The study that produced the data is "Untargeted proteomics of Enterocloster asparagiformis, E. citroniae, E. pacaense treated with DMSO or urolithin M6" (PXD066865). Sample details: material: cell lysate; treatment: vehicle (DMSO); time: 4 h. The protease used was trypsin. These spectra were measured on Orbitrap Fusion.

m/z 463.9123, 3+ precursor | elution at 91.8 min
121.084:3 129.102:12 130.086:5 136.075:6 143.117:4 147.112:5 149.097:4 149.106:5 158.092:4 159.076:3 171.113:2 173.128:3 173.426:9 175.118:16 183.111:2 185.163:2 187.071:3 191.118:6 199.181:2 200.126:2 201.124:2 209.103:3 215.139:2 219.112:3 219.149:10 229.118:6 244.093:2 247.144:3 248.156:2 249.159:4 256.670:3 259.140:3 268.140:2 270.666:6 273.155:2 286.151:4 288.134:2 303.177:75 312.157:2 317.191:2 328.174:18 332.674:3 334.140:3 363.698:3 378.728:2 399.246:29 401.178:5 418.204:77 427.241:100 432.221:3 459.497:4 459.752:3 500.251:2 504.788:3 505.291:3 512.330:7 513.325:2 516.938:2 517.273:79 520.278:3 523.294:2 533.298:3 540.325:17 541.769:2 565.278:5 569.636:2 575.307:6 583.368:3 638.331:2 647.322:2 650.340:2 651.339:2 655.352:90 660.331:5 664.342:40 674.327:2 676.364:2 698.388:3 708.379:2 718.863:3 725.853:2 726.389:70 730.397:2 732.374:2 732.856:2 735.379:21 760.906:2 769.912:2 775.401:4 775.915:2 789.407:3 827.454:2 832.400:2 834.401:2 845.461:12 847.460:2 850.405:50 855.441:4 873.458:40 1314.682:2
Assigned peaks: y1 = 175.118, y3 = 303.177, y4 = 418.204, y5 = 517.273, y5 2+ = 259.140, y6 = 664.342, y6 2+ = 332.674, y7 = 735.379, y8 = 850.405, b3 = 328.174, b4 = 427.241, b5 = 540.325, b5 2+ = 270.666, b6 = 655.352, b7 = 726.389, b7 2+ = 363.698, b8 = 873.458, y1-NH3 = 158.092, y3-NH3 = 286.151, y4-NH3 = 401.178, y5-NH3 = 500.251, y8-H2O = 832.400, b5-NH3 = 523.294, b6-NH3 = 638.331, b7-H2O = 708.379, b8-H2O = 855.441, a4 = 399.246, a5 = 512.330, a8 = 845.461, int. DA-CO = 159.076, int. DA = 187.071, int. AF-CO = 191.118, int. ID-CO = 201.124, int. AF = 219.112, int. FV-CO = 219.149, int. ID = 229.118, int. DGA = 244.093, int. FV = 247.144, int. DAF = 334.140
Proposed peptide: RGNVIDAFVDGAR
P(correct): 99%
Alternatives: n/a
Chemical formula: C59H96N20O19; Monoisotopic mass: 1388.7161 Da; From protein: Transporter gate domain protein (CLOSTASPAR_00578, C0CUC9); Protein positions: 9-21